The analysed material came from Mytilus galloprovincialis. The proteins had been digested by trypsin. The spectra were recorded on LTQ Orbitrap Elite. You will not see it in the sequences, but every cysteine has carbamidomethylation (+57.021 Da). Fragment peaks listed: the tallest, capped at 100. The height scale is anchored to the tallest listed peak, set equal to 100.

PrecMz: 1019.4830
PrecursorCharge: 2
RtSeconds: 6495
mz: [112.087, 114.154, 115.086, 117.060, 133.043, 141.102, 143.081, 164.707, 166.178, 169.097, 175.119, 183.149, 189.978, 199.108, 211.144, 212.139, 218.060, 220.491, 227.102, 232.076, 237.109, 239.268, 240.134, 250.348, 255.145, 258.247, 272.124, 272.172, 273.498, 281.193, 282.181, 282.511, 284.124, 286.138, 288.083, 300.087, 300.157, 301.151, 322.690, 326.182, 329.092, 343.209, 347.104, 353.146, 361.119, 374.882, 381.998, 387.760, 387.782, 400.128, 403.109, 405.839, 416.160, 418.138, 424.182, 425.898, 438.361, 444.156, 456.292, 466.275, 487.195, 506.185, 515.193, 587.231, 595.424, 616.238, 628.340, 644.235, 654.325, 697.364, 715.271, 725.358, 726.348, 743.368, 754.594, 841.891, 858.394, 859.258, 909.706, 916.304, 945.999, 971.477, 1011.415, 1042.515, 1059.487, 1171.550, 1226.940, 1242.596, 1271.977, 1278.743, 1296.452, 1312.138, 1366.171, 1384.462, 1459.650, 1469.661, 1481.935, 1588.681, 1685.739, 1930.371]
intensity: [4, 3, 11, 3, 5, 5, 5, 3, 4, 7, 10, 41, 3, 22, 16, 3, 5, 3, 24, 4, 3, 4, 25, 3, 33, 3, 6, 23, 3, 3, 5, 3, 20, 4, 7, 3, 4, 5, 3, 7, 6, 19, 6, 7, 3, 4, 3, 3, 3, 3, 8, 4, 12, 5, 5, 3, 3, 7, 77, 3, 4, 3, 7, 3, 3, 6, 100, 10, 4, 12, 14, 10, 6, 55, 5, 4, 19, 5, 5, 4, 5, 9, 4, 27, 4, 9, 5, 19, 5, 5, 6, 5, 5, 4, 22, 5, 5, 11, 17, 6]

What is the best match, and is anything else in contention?
AAPLPEGCAEAIDN[+0.9840]GDIAPR, confident, 99%

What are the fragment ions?
y1 +R (175.12) | y2 +P (272.17) | y3 +A (343.21) | y4 +I (456.29) | y6 +GD (628.34) | y7 +N[+0.9840] (743.37) | y8 +D (858.39) | y9 +I (971.48) | y10 +A (1042.52) | y11 +E (1171.55) | y12 +A (1242.60) | y14 +GC (1459.65) | y15 +E (1588.68) | y16 +P (1685.74) | b2 +AA (143.08) | b3 +P (240.13) | y2-NH3 (255.15) | y3-NH3 (326.18) | y7-H2O (725.36) | a2 (115.09) | a3 (212.14) | int(AP-CO) (141.10) | int(AP) (169.10) | int(PL-CO) (183.15) | int(PE-CO) (199.11) | int(PL) (211.14) | int(GC) (218.06) | int(PE) (227.10) | int(CA) (232.08) | int(AEA) (272.12) | int(APL) (282.18) | int(PEG) (284.12) | int(GDI) (286.14) | int(DN[+0.9840]G) (288.08) | int(AID) (300.16) | int(EGC-H2O) (329.09) | int(EGC) (347.10) | int(CAE) (361.12) | int(DN[+0.9840]GD) (403.11) | int(EGCA) (418.14) | int(PEGC) (444.16) | int(PEGCA) (515.19) | int(PEGCAE) (644.24) | immonium R-NH3 (112.09) | immonium C(cam) (133.04)